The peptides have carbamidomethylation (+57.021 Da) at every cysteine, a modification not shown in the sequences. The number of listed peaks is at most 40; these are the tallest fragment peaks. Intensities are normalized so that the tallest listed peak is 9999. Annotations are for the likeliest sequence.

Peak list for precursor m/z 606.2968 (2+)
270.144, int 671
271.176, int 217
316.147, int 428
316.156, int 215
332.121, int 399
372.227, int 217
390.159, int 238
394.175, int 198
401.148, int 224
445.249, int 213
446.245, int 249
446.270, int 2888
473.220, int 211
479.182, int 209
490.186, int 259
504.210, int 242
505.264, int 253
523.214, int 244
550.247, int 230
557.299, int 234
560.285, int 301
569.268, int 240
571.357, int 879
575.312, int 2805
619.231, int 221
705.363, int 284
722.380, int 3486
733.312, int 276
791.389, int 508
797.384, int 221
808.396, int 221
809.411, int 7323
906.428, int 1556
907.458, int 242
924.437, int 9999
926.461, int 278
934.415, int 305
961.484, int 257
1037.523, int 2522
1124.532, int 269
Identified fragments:
y4	446.270
y5 +E	575.312
y6 +F	722.380
y7 +S	809.411
y8 +D	924.437
y9 +L	1037.523
y2-NH3	271.176
y5-H2O	557.299
y8-H2O	906.428
b3-H2O	270.144
internal SLD	316.147
Top hit: SSLDSFEGTLR, 99%
Modifications: none
Matched intensity: 80%
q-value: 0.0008
Measured neutral mass: 1210.579 Da

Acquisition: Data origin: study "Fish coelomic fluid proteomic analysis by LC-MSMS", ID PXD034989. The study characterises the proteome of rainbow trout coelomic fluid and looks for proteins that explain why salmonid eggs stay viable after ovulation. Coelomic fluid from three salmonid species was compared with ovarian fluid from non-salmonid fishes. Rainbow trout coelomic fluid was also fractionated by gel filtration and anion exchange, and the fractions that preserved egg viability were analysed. Whole fluids stacked on NuPAGE gel and in-gel trypsin digested; HPLC fractions digested in solution. nanoLC on Aurora C18 column with 120 min (fluids) or 40 min (fractions) gradient, timsTOF Pro PASEF DDA. Proteolytic enzyme: trypsin. Source instrument: timsTOF Pro.